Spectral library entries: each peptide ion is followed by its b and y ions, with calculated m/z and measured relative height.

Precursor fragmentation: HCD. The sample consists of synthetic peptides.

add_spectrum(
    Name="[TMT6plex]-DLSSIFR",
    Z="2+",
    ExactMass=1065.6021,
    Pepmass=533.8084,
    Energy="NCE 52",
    peaks=[
    (175.119,900,"y1"),
    (322.187,140,"y2"),
    (345.197,1000,"b1"),
    (435.271,40,"y3"),
    (458.281,410,"b2"),
    (522.303,40,"y4"),
    (545.313,610,"b3"),
    (609.336,60,"y5"),
    (632.345,290,"b4"),
    (722.420,150,"y6")
]
)

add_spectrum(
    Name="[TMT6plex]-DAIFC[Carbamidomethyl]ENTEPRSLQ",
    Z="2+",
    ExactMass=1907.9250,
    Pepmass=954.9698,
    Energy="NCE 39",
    peaks=[
    (147.076,140,"y1"),
    (260.160,40,"y2"),
    (345.197,940,"b1"),
    (416.234,940,"b2"),
    (503.294,20,"y4"),
    (529.318,590,"b3"),
    (600.346,1000,"y5"),
    (676.387,270,"b4"),
    (729.389,40,"y6"),
    (781.877,40,"b11^2"),
    (782.875,20,"y13^2"),
    (825.393,20,"b12^2"),
    (830.437,40,"y7"),
    (836.417,130,"b5"),
    (944.480,90,"y8"),
    (965.460,110,"b6"),
    (1073.522,40,"y9"),
    (1079.503,110,"b7"),
    (1180.551,30,"b8"),
    (1233.553,70,"y10"),
    (1309.593,60,"b9"),
    (1380.621,70,"y11"),
    (1493.705,20,"y12"),
    (1564.742,60,"y13")
]
)

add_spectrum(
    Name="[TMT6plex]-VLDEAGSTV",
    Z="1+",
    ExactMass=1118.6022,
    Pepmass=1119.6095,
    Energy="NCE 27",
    peaks=[
    (329.239,400,"b1"),
    (434.225,10,"y5"),
    (442.323,390,"b2"),
    (557.350,1000,"b3"),
    (686.392,670,"b4"),
    (757.429,650,"b5"),
    (791.378,60,"y8"),
    (814.451,370,"b6"),
    (901.483,510,"b7"),
    (1002.531,390,"b8")
]
)

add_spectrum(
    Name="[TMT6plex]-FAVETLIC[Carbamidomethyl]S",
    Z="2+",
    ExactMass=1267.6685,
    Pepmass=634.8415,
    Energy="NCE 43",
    peaks=[
    (106.050,70,"y1"),
    (266.081,440,"y2"),
    (377.239,260,"b1"),
    (448.276,600,"b2"),
    (547.344,570,"b3"),
    (676.387,950,"b4"),
    (777.434,1000,"b5"),
    (890.518,210,"b6"),
    (1003.603,20,"b7")
]
)

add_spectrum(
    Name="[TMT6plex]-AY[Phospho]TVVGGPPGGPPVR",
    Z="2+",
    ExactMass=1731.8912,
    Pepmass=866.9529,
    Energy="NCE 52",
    peaks=[
    (175.119,660,"y1"),
    (274.187,30,"y2"),
    (301.207,1000,"b1"),
    (340.198,20,"y7^2"),
    (371.240,70,"y3"),
    (468.293,230,"y4"),
    (525.314,110,"y5"),
    (544.237,580,"b2"),
    (582.336,60,"y6"),
    (645.285,490,"b3"),
    (679.389,70,"y7"),
    (744.353,290,"b4"),
    (776.441,80,"y8"),
    (833.463,40,"y9"),
    (843.422,110,"b5"),
    (890.484,100,"y10"),
    (900.443,120,"b6"),
    (957.464,140,"b7"),
    (989.553,30,"y11"),
    (1088.621,40,"y12")
]
)

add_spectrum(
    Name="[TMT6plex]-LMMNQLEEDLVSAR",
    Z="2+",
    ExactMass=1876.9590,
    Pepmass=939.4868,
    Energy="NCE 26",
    peaks=[
    (175.119,280,"y1"),
    (246.156,70,"y2"),
    (333.188,160,"y3"),
    (343.254,550,"b1"),
    (432.257,70,"y4"),
    (474.295,370,"b2"),
    (545.341,1000,"y5"),
    (605.335,260,"b3"),
    (660.367,170,"y6"),
    (719.378,150,"b4"),
    (789.410,190,"y7"),
    (847.437,220,"b5"),
    (918.453,230,"y8"),
    (960.521,200,"b6"),
    (1031.537,160,"y9"),
    (1089.563,180,"b7"),
    (1159.595,90,"y10"),
    (1218.606,110,"b8"),
    (1273.638,180,"y11"),
    (1333.633,580,"b9"),
    (1404.679,200,"y12"),
    (1535.719,310,"y13"),
    (1545.785,100,"b11"),
    (1632.818,30,"b12")
]
)